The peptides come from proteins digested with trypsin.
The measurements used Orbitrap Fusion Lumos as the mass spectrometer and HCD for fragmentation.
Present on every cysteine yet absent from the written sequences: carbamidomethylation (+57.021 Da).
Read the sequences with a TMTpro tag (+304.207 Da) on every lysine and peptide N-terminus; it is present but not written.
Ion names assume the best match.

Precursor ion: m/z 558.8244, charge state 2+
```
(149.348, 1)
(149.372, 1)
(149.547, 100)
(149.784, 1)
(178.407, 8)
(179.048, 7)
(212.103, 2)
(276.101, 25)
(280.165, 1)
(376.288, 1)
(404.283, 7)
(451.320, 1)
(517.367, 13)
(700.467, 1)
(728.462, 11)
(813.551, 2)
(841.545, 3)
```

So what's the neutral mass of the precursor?
Result 1115.634 Da; calc: (m/z − 1.00728) × 2.

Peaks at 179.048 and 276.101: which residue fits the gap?
That is a gap of 97.053, so it matches proline (P) (residue mass 97.053).

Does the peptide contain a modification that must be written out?
None.

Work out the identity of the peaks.
- y1, 179.048
- y2, 276.101
- a1, 376.288
- b1, 404.283
- b2, 517.367
- a6, 813.551
- b6, 841.545

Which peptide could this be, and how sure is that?
- VIGLPGPC (98%)